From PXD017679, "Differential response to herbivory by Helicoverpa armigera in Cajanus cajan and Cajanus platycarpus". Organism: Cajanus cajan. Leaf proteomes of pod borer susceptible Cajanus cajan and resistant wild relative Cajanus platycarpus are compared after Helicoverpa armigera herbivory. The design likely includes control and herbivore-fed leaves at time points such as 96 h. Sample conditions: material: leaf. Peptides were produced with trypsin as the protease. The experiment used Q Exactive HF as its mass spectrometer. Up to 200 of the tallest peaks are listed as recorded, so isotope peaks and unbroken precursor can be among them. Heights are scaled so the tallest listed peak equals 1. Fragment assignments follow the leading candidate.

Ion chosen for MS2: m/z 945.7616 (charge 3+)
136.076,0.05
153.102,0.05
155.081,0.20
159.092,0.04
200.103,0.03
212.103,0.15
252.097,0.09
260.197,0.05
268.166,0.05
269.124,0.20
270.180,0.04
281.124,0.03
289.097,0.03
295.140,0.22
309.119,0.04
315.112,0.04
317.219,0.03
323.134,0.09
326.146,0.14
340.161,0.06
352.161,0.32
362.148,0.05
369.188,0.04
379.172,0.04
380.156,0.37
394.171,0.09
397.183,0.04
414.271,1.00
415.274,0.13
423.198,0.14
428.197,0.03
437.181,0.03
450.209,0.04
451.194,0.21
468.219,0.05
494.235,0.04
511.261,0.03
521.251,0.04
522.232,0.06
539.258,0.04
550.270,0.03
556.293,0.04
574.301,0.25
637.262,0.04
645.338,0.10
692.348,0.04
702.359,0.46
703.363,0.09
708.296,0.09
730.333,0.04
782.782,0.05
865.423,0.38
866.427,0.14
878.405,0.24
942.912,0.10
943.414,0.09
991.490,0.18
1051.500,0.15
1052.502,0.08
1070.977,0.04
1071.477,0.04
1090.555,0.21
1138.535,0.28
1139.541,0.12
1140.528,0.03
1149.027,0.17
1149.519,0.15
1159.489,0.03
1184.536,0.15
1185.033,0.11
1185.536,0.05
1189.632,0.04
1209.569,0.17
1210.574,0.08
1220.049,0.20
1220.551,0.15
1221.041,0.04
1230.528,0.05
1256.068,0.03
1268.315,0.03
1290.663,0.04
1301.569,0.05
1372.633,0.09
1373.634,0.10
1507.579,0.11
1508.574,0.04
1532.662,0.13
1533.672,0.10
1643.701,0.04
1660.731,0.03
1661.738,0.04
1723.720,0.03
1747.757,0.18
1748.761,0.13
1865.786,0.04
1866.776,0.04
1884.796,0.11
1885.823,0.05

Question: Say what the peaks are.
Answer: 260.197: y2; 317.219: y3; 414.271: y4; 574.301: y5; 645.338: y6; 702.359: y7; 865.423: y8; 1051.500: y9; 1138.535: y10; 1209.569: y11; 1372.633: y12; 1532.662: y13; 1660.731: y14; 1747.757: y15; 942.912: y16^2; 1070.977: y19^2; 1184.536: y22^2; 1220.049: y23^2; 155.081: b2; 269.124: b3; 326.146: b4; 397.183: b5; 468.219: b6; 539.258: b7; 1643.701: y14-NH3; 252.097: b3-NH3; 309.119: b4-NH3; 379.172: b5-H2O; 380.156: b5-NH3; 450.209: b6-H2O; 451.194: b6-NH3; 521.251: b7-H2O; 522.232: b7-NH3; 369.188: a5; 511.261: a7; 200.103: internal AQ; 212.103: internal PN; 268.166: internal PGL; 289.097: internal QC(cam); 315.112: internal C(cam)PG; 340.161: internal PNGA; 428.197: internal C(cam)PGL; 437.181: internal SWY; 136.076: imm Y; 159.092: imm W; 415.274: y4 iso1; 703.363: y7 iso1; 866.427: y8 iso1; 943.414: y16^2 iso1; 1052.502: y9 iso1; 1071.477: y19^2 iso1; 1139.541: y10 iso1; 1185.033: y22^2 iso1; 1185.536: y22^2 iso2; 1210.574: y11 iso1; 1220.551: y23^2 iso1; 1373.634: y12 iso1; 1533.672: y13 iso1; 1661.738: y14 iso1; 1748.761: y15 iso1

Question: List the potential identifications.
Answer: GPNGAAAGVGAQHSQC(cam)YASWYGAC(cam)PGLK 99%

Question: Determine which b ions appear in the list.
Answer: b2, b3, b4, b5, b6 and b7.

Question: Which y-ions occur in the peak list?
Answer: y2, y3, y4, y5, y6, y7, y8, y9, y10, y11, y12, y13, y14, y15, y16, y19, y22 and y23.

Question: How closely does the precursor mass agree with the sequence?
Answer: By calculation the m/z is 945.7624, which means an error of -0.8 ppm.

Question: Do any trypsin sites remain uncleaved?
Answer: No, none.